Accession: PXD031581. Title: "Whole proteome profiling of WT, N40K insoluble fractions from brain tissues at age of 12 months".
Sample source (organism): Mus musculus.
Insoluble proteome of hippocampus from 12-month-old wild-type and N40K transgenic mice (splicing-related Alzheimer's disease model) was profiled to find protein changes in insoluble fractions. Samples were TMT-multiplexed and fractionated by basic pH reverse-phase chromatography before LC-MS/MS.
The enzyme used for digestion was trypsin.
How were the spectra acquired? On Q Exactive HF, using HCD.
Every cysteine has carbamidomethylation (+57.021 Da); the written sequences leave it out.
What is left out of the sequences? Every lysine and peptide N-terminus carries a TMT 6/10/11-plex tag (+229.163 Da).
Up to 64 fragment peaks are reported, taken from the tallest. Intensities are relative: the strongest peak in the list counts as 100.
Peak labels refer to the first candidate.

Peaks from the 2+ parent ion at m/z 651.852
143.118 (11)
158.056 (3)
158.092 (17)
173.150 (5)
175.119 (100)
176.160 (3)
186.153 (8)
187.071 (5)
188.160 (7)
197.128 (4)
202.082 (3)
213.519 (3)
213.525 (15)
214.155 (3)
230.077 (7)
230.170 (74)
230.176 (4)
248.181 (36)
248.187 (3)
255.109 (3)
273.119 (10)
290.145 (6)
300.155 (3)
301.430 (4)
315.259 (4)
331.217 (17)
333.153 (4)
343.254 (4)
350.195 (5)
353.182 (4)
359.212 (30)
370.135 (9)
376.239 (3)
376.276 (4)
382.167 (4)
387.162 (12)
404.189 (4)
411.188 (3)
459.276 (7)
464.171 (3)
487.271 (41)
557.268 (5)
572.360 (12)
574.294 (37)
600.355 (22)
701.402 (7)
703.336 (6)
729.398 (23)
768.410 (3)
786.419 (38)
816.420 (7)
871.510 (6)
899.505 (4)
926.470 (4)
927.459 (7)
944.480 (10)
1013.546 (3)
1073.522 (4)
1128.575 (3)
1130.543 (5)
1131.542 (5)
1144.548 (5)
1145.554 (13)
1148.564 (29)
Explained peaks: [(158.092, "y1-NH3"), (175.119, "y1"), (187.071, "Q(+0.98)G internal"), (202.082, "ND-CO internal"), (230.077, "ND internal"), (230.170, "cleaved tag"), (273.119, "y2-NH3"), (290.145, "y2"), (300.155, "LQ(+0.98)G internal"), (331.217, "a1"), (359.212, "b1"), (387.162, "y3-NH3"), (404.189, "y3"), (459.276, "a2"), (487.271, "b2"), (557.268, "y5-NH3"), (572.360, "a3"), (574.294, "y5"), (600.355, "b3"), (701.402, "a4"), (703.336, "y6"), (729.398, "b4"), (768.410, "b5-H2O"), (786.419, "b5"), (816.420, "y7"), (871.510, "a6"), (899.505, "b6"), (926.470, "y8-H2O"), (927.459, "y8-NH3"), (944.480, "y8"), (1013.546, "b7"), (1128.575, "b8")]
Suggested sequence: EQLQ(+0.98)GLNDR
How sure: strong, 90%
Monoisotopic mass: 1301.6778 Da | Bonds covered: 8 of 8 | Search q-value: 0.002 | Measured neutral mass: 1301.689 Da | Residues the ladder does not order: none